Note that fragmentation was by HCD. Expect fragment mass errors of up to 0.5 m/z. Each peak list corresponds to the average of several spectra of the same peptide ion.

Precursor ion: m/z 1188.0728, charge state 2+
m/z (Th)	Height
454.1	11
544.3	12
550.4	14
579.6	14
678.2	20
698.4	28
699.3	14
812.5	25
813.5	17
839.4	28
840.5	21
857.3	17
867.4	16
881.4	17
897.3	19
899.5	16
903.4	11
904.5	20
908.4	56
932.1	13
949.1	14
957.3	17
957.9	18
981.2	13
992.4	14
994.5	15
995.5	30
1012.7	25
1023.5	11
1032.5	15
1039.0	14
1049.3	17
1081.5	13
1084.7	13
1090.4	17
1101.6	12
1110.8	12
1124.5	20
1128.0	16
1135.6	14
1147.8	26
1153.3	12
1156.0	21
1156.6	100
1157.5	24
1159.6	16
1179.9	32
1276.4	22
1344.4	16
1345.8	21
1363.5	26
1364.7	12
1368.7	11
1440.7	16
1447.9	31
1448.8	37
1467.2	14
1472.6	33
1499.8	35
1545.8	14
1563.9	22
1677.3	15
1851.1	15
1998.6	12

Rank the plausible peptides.
AGLGYVHNSLSNMQPQVAM(+15.99)WR - 0.98

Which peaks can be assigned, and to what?
  678.2 y5
  903.4 y7
  1276.4 y10
  1363.5 y11
  1563.9 y13
  839.4 y14²⁺
  908.4 y15²⁺
  1039.0 y17²⁺
  698.4 b7
  812.5 b8
  899.5 b9
  1012.7 b10
  550.4 b11²⁺
  1344.4 b13
  1472.6 b14
  1545.8 y13-H2O
  881.4 b9-H2O
  994.5 b10-H2O
  995.5 b10-NH3
  1081.5 b11-H2O
  699.3 b7+i

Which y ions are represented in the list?
y5, y7, y10, y11, y13, y14, y15 and y17.

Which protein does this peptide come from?
Outer membrane protein assembly factor BamA (bamA, P0A940), residues 527 to 547.

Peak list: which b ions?
b7, b8, b9, b10, b11, b13 and b14.

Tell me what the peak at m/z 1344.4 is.
m/z 1344.4 is labelled b13, which refers to the first 13 residues (AGLGYVHNSLSNM), charge 1+.